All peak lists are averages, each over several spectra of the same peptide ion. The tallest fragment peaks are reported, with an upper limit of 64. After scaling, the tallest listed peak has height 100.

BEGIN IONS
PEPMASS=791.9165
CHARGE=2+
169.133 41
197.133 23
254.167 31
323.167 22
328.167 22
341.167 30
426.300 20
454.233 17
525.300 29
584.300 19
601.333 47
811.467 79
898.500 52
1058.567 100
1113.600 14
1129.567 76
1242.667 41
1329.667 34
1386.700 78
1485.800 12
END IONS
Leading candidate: PVGSLAC[Carbamidomethyl]SPLPETVR
Estimated probability: 99%
Theoretical neutral mass: 1581.8185 Da
Matched intensity: 83%
Bond coverage: 9 of 14
Order not fixed by the main ion series: P9-L10, P11-R15
Matched peaks: y5 = 601.333, y7 = 811.467, y8 = 898.500, y9 = 1058.567, y10 = 1129.567, y11 = 1242.667, y12 = 1329.667, y13 = 1386.700, y14 = 1485.800, b2 = 197.133, b6 = 525.300, y5-NH3 = 584.300, b4-H2O = 323.167, a2 = 169.133

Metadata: The sample was obtained from Rattus norvegicus. The technique used to fragment the peptides was CID.